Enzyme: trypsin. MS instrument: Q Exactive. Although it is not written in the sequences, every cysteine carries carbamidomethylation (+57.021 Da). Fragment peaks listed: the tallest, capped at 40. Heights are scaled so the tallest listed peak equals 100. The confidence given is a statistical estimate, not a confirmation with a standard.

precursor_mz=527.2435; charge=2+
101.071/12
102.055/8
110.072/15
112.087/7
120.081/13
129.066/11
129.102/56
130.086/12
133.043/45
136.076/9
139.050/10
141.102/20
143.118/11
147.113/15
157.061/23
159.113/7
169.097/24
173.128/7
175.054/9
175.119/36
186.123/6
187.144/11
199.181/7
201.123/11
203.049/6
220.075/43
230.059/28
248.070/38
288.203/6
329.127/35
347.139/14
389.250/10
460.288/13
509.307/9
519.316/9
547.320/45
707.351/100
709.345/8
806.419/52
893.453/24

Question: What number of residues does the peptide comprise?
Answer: The peptide is 9 residues long.

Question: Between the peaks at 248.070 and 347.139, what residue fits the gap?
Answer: Taking the difference yields 99.069, in agreement with valine (V), residue mass 99.068.

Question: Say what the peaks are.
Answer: 175.119: y1 +R | 288.203: y2 +L | 389.250: y3 +T | 460.288: y4 +A | 547.320: y5 +S | 707.351: y6 +C | 806.419: y7 +V | 893.453: y8 +S | 248.070: b2 +CS | 347.139: b3 +V | 230.059: b2-H2O | 329.127: b3-H2O | 133.043: a1 | 220.075: a2 | 112.087: immonium R-NH3

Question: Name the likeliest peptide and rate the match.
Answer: CSVCSATLR - 99%

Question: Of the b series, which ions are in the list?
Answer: b2 and b3.

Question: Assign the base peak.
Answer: The signal at m/z 707.351 is annotated y6: the last 6 residues (CSATLR), charge 1+.

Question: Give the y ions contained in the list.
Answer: y1, y2, y3, y4, y5, y6, y7 and y8.

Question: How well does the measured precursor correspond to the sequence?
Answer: Calculated m/z: 527.2444; error: -1.8 ppm.